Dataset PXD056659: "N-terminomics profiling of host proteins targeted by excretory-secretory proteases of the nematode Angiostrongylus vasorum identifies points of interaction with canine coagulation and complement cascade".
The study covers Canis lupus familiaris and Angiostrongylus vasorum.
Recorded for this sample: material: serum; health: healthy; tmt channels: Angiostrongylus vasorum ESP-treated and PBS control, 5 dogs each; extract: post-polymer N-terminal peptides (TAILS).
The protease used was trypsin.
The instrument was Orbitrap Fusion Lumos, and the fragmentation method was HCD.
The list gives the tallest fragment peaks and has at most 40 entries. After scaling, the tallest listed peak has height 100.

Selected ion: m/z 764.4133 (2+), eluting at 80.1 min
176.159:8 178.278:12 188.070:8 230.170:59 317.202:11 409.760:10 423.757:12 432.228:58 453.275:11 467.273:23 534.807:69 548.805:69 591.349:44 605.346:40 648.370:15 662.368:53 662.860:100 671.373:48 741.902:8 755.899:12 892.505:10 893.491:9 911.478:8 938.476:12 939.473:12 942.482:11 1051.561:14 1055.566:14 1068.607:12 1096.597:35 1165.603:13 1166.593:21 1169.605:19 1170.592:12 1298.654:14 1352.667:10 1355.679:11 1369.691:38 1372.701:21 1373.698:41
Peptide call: (tmt)-SDGK(tmt)SYLNW
Probability correct: 98%
Modified residues: a TMT 6/10/11-plex tag on the N-terminus and a TMT 6/10/11-plex tag on K4
Chemical formula: C64[13C]8H108N14[15N]2O20
Mass error: -0.9 ppm
Explained intensity: 38%
Bonds covered: 7 of 8
Neutral mass: 1526.812 Da
Cleavage: one end was not made by the enzyme
Residues whose order the peaks leave open: G3-K4
Fragment matches: 317.202 b1, 432.228 b2, 423.757 b4++, 467.273 b5++, 1096.597 b6, 548.805 b6++, 605.346 b7++, 662.368 b8++, 1068.607 a6, 755.899 precursor-NH3++, 230.170 intact tag